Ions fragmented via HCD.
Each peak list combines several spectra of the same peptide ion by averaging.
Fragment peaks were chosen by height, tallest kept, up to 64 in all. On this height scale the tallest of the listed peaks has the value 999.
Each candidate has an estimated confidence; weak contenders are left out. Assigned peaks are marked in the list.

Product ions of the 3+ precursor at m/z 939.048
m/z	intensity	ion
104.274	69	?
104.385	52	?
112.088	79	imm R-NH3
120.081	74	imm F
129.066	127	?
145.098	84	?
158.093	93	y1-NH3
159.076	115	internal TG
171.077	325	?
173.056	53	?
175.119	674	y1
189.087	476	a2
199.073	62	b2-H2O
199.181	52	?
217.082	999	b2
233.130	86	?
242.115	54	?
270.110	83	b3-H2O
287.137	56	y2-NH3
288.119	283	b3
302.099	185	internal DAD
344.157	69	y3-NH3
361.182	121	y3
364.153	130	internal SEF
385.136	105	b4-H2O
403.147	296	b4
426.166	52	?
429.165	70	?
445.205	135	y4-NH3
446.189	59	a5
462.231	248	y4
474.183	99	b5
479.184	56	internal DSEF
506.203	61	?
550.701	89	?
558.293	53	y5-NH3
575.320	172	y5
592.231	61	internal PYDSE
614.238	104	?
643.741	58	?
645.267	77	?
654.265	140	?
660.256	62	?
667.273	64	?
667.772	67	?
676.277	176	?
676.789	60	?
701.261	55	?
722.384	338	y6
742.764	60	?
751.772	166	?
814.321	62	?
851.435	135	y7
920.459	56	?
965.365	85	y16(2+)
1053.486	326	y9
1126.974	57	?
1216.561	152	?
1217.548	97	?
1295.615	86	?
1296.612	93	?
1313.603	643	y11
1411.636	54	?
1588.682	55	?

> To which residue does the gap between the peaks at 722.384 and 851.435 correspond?
The match is glutamate (E): gap 129.051, residue mass 129.043.

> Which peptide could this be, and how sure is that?
#1 TDADAADLITSDC(+57.02)DPYDSEFITGER and a potassium ion in place of a proton (+37.956 Da), position not fixed by the fragments (prob. 99%)

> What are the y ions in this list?
y1, y3, y4, y5, y6, y7, y9, y11 and y16.

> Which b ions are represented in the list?
b2, b3, b4 and b5.

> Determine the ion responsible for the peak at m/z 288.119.
What appears at m/z 288.119 is b3, namely the first 3 residues (TDA), charge 1+.